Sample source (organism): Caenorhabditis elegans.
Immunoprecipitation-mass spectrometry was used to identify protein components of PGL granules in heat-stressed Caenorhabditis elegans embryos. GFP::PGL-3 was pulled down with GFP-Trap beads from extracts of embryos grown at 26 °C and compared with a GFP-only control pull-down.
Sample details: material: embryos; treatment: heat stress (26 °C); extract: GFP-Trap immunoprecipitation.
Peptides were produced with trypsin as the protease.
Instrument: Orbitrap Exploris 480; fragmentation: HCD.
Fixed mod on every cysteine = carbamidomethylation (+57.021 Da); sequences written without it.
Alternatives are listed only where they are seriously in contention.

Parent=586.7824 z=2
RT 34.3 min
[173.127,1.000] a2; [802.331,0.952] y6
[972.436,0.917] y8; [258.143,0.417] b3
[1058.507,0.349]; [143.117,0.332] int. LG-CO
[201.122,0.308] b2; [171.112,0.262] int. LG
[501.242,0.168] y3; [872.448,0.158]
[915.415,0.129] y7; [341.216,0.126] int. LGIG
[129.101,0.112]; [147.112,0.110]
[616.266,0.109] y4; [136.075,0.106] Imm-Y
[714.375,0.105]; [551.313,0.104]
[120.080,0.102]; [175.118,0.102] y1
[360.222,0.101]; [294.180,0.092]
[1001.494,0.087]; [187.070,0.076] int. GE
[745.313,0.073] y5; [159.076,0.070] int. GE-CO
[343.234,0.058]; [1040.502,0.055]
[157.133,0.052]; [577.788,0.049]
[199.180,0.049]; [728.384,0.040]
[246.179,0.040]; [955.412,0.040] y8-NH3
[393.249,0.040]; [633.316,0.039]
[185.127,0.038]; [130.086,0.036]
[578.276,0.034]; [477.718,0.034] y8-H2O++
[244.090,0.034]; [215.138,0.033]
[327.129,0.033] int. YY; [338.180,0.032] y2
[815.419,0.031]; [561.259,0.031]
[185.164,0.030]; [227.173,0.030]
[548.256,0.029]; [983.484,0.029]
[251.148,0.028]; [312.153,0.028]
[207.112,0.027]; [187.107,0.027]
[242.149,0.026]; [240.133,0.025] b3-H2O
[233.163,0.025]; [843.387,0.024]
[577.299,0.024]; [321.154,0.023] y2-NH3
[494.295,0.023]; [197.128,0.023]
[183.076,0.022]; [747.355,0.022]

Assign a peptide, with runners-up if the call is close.
- SLGIGEDYYR: high

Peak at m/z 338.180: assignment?
Ion y2 is the peak at m/z 338.180: the last 2 residues (YR), charge 1+.

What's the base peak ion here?
m/z 173.127 is a2: the first 2 residues (SL), charge 1+, minus CO.